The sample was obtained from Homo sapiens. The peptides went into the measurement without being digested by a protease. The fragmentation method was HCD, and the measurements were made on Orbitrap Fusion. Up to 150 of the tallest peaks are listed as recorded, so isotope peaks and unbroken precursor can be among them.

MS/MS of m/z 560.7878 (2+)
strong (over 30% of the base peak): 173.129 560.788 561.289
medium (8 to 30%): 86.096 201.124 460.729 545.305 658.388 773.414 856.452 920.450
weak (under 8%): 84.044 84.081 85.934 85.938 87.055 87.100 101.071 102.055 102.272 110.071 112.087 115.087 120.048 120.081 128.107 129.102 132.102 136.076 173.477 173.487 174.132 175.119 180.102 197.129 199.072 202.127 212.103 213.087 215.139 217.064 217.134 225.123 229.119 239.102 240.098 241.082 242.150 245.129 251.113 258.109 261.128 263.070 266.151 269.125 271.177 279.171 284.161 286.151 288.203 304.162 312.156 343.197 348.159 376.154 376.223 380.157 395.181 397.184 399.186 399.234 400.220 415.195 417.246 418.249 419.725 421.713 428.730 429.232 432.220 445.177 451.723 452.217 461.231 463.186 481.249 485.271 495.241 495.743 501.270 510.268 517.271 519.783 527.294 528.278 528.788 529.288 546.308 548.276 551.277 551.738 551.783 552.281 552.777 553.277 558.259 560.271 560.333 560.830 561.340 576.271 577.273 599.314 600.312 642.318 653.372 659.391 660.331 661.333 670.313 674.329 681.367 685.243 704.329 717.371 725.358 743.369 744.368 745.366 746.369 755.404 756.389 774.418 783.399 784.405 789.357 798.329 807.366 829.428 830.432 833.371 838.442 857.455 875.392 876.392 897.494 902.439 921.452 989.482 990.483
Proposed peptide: SLM[+15.9949]DLQERL
Posterior probability: 99%
Molecular formula: C46H81N13O17S; Theoretical neutral mass: 1119.5594 Da; Error: +1.5 ppm; Cleavages seen: 8 of 8; From protein: Stromal interaction molecule 2 (STIM2, Q9P246); Protein's organism: Homo sapiens; Order not shown by the fragments: none
Assigned peaks: p²⁺ (560.788) | p²⁺ 13C (561.289) | a2 (173.129) | y6 (773.414) | y7 (920.450) | y4 (545.305) | L/I immonium (86.096) | y7-CH4SO (856.452) | y5 (658.388) | y7²⁺ (460.729) | b2 (201.124) | y7 13C (921.452) | b8²⁺ (495.241) | y6 13C (774.418) | y3 (417.246) | y2 (288.203) | M[+15.9949]D internal (263.070) | y7-CH4SO 13C (857.455) | y7²⁺ 13C (461.231) | p-CH4SO²⁺ (528.788) | y7-CH4SO²⁺ (428.730) | y4-NH3 (528.278) | y5 13C (659.391) | b4 (463.186) | y4 13C (546.308) | LM[+15.9949]D internal (376.154) | b3 (348.159) | y8²⁺ (517.271) | b5 (576.271) | E-H2O immonium (84.044) | y1 (132.102) | a2 13C (174.132) | b3-CH4SO (284.161) | p-CH4SO²⁺ 13C (529.288) | Q immonium (101.071) | b8²⁺ 13C (495.743) | y2-NH3 (271.177) | LQ internal (242.150) | y4-H2O (527.294) | y7-NH3²⁺ (452.217) | b6 (704.329) | a5 (548.276) | R-NH3 immonium (112.087) | y7-CH4SO²⁺ 13C (429.232) | y6-NH3 (756.389) | DL internal (229.119) | QE internal (258.109) | b5-H2O (558.259) | y8-CH4SO²⁺ (485.271) | ER internal (286.151) | y7-H2O²⁺ (451.723) | L/I immonium 13C (87.100) | y3-H2O (399.234) | E immonium (102.055) | b5 13C (577.273) | y3-NH3 (400.220) | y7-H2O (902.439) | b2 13C (202.127) | y3 13C (418.249) | b4-CH4SO (399.186) | b4-H2O (445.177) | b7 (833.371) | LM[+15.9949] internal (261.128) | QE-H2O internal (240.098) | y6-H2O (755.404)